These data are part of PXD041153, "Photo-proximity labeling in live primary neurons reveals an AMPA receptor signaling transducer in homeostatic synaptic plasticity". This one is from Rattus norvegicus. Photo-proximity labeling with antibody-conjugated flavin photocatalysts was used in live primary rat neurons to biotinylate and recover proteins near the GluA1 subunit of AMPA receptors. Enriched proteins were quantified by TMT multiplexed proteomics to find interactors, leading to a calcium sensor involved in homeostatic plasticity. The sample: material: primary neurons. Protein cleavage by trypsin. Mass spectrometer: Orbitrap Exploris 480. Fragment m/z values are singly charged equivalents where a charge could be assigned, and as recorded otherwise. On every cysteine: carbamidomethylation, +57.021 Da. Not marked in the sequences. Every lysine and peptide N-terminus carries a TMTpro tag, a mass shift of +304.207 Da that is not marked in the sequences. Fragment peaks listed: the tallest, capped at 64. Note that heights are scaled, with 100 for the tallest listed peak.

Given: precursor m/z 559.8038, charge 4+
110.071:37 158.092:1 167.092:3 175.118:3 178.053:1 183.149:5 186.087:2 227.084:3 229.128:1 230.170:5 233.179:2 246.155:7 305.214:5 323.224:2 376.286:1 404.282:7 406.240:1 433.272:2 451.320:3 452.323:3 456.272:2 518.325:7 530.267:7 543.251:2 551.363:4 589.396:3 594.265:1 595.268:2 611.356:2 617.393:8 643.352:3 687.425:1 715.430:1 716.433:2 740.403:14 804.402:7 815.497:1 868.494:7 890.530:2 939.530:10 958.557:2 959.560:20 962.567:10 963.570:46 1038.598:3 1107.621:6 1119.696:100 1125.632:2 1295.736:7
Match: VNVHGGAVSLGHPIGM[Oxidation]SGAR
Match probability: 99%
Mods: oxidation on M16
Molecular formula: C89[13C]7H159N29[15N]2O28S
Mass error: -0.3 ppm
Intensity explained: 40%
Bond coverage: 13 of 19
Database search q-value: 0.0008
From protein: Acetyl-CoA acetyltransferase, mitochondrial (Acat1, P17764)
Position in protein: 371-390
Protein's organism: Rattus norvegicus
Residues whose order the peaks leave open: H4-G5, L10-G11, P13-I14, G15-G18
Peak assignments:
ion	m/z
Imm-H	110.071
y1-NH3	158.092
y1	175.118
int(GGA)	186.087
y2-NH3	229.128
y2	246.155
cleaved tag	305.214
a1	376.286
b1	404.282
b5++	406.240
b2	518.325
y6-CH4SO	530.267
a3	589.396
y6	594.265
b3	617.393
y7-CH4SO	643.352
y8-CH4SO	740.403
y8	804.402
b6	868.494
b7	939.530
b8	1038.598
b9-H2O	1107.621
b9	1125.632
b11	1295.736